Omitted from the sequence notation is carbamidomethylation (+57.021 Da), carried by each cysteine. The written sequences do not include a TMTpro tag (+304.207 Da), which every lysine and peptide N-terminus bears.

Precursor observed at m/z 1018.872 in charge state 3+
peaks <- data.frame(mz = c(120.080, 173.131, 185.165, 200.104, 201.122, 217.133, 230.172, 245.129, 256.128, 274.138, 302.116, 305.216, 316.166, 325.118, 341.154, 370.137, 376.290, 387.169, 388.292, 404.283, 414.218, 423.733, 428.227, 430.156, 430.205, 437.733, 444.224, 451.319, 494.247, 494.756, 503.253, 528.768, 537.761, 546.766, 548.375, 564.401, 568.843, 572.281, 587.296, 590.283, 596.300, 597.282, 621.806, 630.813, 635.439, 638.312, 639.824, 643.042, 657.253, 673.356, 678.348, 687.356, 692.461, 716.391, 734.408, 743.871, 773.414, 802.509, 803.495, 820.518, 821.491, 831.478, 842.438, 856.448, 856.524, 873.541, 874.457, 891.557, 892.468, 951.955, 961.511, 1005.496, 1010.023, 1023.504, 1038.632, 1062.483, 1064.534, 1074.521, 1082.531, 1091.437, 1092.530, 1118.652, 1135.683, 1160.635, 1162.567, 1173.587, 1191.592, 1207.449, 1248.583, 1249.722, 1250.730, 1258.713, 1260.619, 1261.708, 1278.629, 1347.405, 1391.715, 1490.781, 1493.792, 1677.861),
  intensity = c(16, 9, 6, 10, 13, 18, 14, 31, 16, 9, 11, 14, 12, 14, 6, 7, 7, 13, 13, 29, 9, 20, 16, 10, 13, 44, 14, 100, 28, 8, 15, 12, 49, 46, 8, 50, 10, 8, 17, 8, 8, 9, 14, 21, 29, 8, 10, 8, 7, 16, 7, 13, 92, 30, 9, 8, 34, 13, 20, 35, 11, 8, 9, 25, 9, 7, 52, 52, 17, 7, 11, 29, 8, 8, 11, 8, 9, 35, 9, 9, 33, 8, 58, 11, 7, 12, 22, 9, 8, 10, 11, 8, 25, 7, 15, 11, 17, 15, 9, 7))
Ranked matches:
#1 VSN[Ammonia-loss]GAGTMSVSLVADENPFAQGALK (confidence 70%)
Peak assignments:
120.080 imm(F)
200.104 internal AQ
201.122 internal SL
217.133 internal PF-CO
245.129 internal PF
256.128 internal SVS-H2O
274.138 internal SVS
305.216 tag ion
316.166 internal PFA
376.290 a1
404.283 b1
430.156 internal ADEN
430.205 internal NPFA
444.224 internal PFAQ
451.319 y1
564.401 y2
572.281 internal PFAQGA
635.439 y3
692.461 y4
716.391 b5
773.414 b6
803.495 y5-NH3
820.518 y5
856.448 b7-H2O
874.457 b7
891.557 y6
1005.496 b8
1038.632 y7
1064.534 a9
1074.521 b9-H2O
1092.530 b9
1118.652 y8-NH3
1135.683 y8
1173.587 b10-H2O
1191.592 b10
1249.722 y9
1250.730 y9 isotope
1260.619 b11-H2O
1278.629 b11
1391.715 b12
1490.781 b13
1493.792 y11

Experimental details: The origin of the sample is Homo sapiens. Sample conditions: run type: fraction series; material: spinal cord tissue; extract: high-pH reversed-phase peptide fraction; fraction: 86. Enzyme used for proteolysis: trypsin. Mass spectrometer: Orbitrap Astral. Fragmentation method: HCD.